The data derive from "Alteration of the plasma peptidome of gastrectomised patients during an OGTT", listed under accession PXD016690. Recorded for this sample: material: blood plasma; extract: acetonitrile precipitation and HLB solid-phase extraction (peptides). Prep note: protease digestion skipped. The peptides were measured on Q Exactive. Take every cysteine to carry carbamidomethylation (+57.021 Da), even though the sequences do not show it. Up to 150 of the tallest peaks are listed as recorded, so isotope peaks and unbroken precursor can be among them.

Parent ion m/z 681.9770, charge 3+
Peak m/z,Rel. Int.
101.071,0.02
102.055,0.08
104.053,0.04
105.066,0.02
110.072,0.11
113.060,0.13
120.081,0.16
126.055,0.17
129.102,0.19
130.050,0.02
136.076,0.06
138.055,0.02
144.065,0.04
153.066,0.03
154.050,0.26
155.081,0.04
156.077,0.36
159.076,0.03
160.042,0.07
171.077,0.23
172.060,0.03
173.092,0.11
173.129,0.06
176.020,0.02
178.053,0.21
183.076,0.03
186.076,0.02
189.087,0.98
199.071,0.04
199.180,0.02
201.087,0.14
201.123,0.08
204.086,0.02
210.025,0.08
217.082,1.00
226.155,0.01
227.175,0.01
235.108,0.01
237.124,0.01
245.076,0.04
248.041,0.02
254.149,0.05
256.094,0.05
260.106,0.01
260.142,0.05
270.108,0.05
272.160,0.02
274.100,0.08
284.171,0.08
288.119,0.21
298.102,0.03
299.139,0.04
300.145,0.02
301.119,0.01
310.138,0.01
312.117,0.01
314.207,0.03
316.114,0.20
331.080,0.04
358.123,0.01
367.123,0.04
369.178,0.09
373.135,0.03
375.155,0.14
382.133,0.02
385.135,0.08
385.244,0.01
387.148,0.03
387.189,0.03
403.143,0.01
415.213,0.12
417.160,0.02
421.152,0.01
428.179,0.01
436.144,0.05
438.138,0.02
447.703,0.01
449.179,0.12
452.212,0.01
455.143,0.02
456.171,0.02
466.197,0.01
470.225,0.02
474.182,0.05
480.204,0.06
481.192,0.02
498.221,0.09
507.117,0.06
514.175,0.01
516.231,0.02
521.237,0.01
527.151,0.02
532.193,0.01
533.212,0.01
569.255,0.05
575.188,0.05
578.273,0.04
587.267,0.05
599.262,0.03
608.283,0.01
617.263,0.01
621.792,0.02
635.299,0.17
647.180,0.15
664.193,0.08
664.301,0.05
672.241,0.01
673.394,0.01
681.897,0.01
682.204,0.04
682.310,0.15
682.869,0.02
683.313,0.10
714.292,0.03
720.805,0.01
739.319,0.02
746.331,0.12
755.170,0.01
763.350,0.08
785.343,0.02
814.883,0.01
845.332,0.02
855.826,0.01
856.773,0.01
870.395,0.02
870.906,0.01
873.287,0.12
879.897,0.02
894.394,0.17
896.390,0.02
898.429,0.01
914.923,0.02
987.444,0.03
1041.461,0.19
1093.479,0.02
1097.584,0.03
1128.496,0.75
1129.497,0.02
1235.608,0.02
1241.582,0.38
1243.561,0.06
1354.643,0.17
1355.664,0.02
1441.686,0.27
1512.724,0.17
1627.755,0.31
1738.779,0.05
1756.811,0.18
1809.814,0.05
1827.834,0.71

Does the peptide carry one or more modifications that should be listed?
None.

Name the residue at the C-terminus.
H, histidine.

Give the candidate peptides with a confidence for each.
SEAEDASLLSFMQGYMKH (prob. 99%)

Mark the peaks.
- imm Q, 101.071
- imm E, 102.055
- imm M, 104.053
- imm H, 110.072
- imm F, 120.081
- imm Y, 136.076
- y1, 156.077
- internal AS, 159.076
- internal EA-CO, 173.092
- internal SL-CO, 173.129
- internal EA-H2O, 183.076
- a2, 189.087
- b2-H2O, 199.071
- internal LL-CO, 199.180
- internal EA, 201.087
- internal SL, 201.123
- b2, 217.082
- internal LL, 227.175
- internal SF, 235.108
- internal ED, 245.076
- internal ASL-H2O, 254.149
- internal DAS-H2O, 256.094
- internal MQ, 260.106
- internal MK, 260.142
- b3-H2O, 270.108
- internal ASL, 272.160
- internal DAS, 274.100
- y2, 284.171
- b3, 288.119
- internal AED-H2O, 298.102
- internal SLL, 314.207
- internal AED, 316.114
- internal ASLL, 385.244
- internal AEDA, 387.148
- internal DASL, 387.189
- internal EDAS, 403.143
- y3, 415.213
- b4, 417.160
- y7^2, 447.703
- b5-H2O, 514.175
- y8^2, 521.237
- b5, 532.193
- y4, 578.273
- y5, 635.299
- b7-H2O, 672.241
- y6-NH3, 746.331
- y6, 763.350
- y15-NH3^2, 870.395
- y7, 894.394
- y8, 1041.461
- y9, 1128.496
- y9+i, 1129.497
- y10, 1241.582
- y12, 1441.686
- y13, 1512.724
- y14, 1627.755
- y15-H2O, 1738.779
- y15, 1756.811
- y16-H2O, 1809.814
- y16, 1827.834

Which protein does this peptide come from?
Apolipoprotein C-III (APOC3, P02656), residues 21 to 38.

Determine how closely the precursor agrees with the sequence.
The m/z should be 681.9765 in theory, so the error is +0.7 ppm.

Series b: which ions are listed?
b2, b3, b4 and b5.